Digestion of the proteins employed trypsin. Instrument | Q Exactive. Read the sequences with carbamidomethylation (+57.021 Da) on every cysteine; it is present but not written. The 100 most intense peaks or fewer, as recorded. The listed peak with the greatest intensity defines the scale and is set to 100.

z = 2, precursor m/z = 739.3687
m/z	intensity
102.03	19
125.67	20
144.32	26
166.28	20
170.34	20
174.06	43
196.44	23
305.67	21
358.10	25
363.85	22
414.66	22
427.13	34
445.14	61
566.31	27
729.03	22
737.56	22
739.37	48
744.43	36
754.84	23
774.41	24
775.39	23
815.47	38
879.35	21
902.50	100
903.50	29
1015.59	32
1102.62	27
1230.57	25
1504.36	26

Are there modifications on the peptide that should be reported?
Yes (acetylation on the N-terminus).

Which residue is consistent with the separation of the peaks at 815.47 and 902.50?
Spacing 87.03 -> serine (S), residue mass 87.03.

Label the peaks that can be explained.
174.06 (b1), 358.10 (b3-18), 445.14 (b4-18), 739.37 (precursor^2+), 744.43 (y6), 815.47 (y7), 902.50 (y8), 903.50 (y8 M+1), 1015.59 (y9), 1102.62 (y10)

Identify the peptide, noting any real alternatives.
* (ac)-MDSSLSAAQIREK (99%)

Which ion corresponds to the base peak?
m/z 902.50 corresponds to y8, i.e. the last 8 residues (SAAQIREK), charge 1+.

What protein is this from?
Alanine--tRNA ligase (AARS, A0A671VHR4), residues 9 to 21.

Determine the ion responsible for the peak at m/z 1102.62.
m/z 1102.62 = y10; the last 10 residues (SLSAAQIREK), charge 1+.